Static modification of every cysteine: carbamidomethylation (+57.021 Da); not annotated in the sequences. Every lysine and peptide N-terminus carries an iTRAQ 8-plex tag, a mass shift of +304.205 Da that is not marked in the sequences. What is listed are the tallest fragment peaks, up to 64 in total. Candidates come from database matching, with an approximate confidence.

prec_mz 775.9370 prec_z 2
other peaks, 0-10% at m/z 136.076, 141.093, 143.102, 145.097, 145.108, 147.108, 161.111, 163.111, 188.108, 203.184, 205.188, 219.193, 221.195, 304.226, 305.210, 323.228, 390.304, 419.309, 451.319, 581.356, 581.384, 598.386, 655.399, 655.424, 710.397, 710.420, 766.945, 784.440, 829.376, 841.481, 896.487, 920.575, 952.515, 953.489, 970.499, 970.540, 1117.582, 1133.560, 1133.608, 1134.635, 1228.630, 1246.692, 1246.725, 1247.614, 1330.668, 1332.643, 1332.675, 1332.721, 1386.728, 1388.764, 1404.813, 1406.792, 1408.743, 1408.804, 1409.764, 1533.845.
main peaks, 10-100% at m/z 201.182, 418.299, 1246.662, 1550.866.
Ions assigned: 451.319 = y1, 598.386 = y2, 655.399 = y3, 784.440 = y4, 841.481 = y5, 970.499 = y6, 1133.560 = y7, 418.299 = b1, 581.356 = b2, 710.397 = b3, 953.489 = b6, 952.515 = y6-H2O, 390.304 = a1, 766.945 = parent-H2O^2+, 1550.866 = parent, 136.076 = Y immonium, 305.210 = cleaved tag
What it could be:
1) IYEGEGFK [confident, 99%]
PTMs: only the fixed ones | Chemical formula: C58[13C]14H111N15[15N]2O20 | Precursor error: -0.5 ppm | Share of listed intensity explained: 59% | Cleavages seen: 7 of 7 | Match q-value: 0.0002 | Order not shown by the fragments: none

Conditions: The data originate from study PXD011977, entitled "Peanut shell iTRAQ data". Species sampled: Arachis hypogaea. Conditions of this sample: run type: fraction series; material: shell; extract: high-pH reversed-phase peptide fraction; itraq channels: mixed treatment conditions. The enzyme used for digestion was trypsin. Instrument used: TripleTOF 5600.